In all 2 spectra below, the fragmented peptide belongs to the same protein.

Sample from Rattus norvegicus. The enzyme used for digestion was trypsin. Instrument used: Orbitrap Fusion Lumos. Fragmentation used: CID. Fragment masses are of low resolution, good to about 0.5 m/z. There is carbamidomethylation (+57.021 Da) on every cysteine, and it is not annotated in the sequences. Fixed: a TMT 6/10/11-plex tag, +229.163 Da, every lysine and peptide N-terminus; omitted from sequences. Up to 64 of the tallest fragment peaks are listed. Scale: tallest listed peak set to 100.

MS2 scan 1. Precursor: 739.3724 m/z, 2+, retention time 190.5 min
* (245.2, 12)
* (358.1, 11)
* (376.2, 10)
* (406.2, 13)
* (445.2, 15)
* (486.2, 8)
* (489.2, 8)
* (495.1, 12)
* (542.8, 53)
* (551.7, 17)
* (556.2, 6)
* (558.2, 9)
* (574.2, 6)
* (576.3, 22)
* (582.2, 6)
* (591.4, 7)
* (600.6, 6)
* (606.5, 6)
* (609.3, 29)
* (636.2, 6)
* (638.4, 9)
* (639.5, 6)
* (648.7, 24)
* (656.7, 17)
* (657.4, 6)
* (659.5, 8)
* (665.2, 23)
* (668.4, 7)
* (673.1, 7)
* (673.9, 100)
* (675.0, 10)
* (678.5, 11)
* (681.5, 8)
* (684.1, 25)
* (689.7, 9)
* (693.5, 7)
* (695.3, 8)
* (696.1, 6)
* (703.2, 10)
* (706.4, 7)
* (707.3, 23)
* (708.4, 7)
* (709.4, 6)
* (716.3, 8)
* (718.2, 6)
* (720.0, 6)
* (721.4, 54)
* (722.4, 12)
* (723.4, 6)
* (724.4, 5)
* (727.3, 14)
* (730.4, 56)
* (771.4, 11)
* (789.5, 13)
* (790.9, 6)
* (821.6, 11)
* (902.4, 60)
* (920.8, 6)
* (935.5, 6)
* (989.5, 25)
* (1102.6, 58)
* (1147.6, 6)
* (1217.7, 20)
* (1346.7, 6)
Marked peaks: 376.2 y3; 489.2 y4; 576.3 y5; 707.3 y6; 935.5 y8; 657.4 b4; 771.4 b5; 902.4 b6; 989.5 b7; 1102.6 b8; 1217.7 b9; 1346.7 b10; 358.1 y3-18; 558.2 y5-18; 730.4 precursor-18^2+; 708.4 y6 13C
Sequences that fit:
1) ALENNMSLDEI (confidence 99%)

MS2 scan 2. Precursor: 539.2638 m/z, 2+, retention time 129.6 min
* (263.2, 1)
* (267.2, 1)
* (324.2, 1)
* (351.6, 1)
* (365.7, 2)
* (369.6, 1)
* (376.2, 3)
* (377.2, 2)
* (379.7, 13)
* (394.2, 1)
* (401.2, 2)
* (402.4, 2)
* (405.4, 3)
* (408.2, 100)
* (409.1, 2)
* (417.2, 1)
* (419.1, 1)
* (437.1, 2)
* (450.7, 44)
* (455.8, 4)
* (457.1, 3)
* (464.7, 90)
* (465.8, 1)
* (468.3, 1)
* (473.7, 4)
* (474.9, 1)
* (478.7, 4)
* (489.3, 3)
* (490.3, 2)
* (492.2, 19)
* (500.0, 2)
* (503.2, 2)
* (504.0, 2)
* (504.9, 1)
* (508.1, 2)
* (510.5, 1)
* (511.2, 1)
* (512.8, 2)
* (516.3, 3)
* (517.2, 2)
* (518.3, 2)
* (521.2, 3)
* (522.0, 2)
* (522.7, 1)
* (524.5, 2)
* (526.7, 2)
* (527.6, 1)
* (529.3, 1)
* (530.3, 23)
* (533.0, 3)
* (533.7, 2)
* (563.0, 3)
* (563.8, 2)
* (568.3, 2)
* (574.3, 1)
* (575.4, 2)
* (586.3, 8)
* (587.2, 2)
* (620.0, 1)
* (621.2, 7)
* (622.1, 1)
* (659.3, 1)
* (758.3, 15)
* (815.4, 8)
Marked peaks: 586.3 y5; 492.2 b2; 621.2 b3; 758.3 b4; 379.7 b4^2+; 815.4 b5; 408.2 b5^2+; 464.7 b6^2+; 568.3 y5-18; 530.3 precursor-18^2+; 587.2 y5 13C; 622.1 b3 13C
Sequences that fit:
1) FDEHGIM (confidence 99%)

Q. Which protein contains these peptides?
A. Carbamoyl-phosphate synthase [ammonia], mitochondrial (Cps1, P07756).

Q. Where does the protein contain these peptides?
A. ALENNMSLDEI (857-867), FDEHGIM (971-977).

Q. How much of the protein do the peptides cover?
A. Of the 1500 residues in the protein, the peptides cover 18, or 1%.